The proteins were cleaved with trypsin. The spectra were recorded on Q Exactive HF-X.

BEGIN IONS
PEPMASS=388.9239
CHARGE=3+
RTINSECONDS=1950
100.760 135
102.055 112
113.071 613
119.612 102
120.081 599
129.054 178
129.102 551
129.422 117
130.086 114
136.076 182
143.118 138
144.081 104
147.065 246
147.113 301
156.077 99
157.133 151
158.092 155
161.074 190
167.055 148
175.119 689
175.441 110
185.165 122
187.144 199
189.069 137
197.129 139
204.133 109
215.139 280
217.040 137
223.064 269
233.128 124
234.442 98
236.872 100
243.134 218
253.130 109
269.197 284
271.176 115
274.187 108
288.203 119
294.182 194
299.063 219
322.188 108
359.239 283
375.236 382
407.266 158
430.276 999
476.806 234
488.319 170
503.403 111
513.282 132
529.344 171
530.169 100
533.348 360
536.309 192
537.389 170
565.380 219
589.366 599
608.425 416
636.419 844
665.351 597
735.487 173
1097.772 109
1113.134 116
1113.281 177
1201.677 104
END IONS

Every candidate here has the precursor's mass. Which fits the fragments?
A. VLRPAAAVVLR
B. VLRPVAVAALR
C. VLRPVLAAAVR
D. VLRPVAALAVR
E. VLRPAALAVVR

VLRPVAVAALR (B). How many b and y ions does each candidate match? 4 for A, 10 for B, 5 for C, 7 for D and 4 for E.

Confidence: confident
Annotated peaks:
* 430.276 = y4
* 636.419 = b6
* 175.119 = y1
* 608.425 = a6
* 533.348 = y10(2+)
* 359.239 = y3
* 476.806 = y9(2+)
* 565.380 = b5
* 735.487 = b7
* 529.344 = y5
* 537.389 = a5
* 158.092 = y1-NH3
* 185.165 = a2
* 288.203 = y2
* 271.176 = y2-NH3
* 274.187 = b5-H2O(2+)